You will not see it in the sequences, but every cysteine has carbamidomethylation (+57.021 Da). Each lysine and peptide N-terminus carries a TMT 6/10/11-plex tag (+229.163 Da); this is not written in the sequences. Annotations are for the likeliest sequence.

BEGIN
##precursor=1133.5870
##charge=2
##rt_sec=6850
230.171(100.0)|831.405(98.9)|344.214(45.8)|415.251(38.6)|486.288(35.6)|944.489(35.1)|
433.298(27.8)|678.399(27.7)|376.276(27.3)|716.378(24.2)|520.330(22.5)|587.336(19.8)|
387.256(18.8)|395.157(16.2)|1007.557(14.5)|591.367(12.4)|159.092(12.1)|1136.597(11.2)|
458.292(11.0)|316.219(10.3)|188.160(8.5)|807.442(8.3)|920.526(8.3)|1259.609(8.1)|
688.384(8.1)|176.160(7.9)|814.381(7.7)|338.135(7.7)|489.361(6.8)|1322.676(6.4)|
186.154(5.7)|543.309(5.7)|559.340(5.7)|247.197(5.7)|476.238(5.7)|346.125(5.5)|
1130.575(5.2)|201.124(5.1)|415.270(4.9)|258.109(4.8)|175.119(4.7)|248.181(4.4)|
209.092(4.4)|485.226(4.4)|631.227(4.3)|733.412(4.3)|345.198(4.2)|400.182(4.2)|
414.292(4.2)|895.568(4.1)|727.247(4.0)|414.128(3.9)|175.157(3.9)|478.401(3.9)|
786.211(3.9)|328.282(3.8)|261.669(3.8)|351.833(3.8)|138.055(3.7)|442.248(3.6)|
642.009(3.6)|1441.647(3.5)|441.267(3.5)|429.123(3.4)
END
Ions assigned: y1 +K at 376.276, y2 +G at 433.298, y3 +S at 520.330, y4 +A at 591.367, y5 +S at 678.399, y6 +E at 807.442, y7 +L at 920.526, y8 +S at 1007.557, y9 +E at 1136.597, y10 +W at 1322.676, b1 +N at 344.214, b2 +A at 415.251, b3 +A at 486.288, b4 +T at 587.336, b5 +E at 716.378, b6 +D at 831.405, b7 +L at 944.489, b8 +W at 1130.575, b9 +E at 1259.609, b6-NH3 at 814.381, a1 at 316.219, a2 at 387.256, a3 at 458.292, a4 at 559.340, a5 at 688.384, internal SL at 201.124, internal TED at 346.125, immonium W at 159.092, cleaved tag at 230.171
Ranking:
1. NAATEDLWESLESASGK - 0.99
PTMs: only the fixed ones
Molecular formula: C92[13C]8H158N22[15N]2O35
Bonds covered: 16 of 16
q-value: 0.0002

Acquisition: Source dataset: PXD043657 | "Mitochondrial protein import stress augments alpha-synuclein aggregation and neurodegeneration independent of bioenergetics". Sample from Mus musculus. Recorded for this sample: material: spinal cord, Triton X-100 insoluble fraction; extract: 0.5% Triton X-100 insoluble fraction. The digest was prepared with trypsin. MS/MS acquired on Orbitrap Fusion Lumos.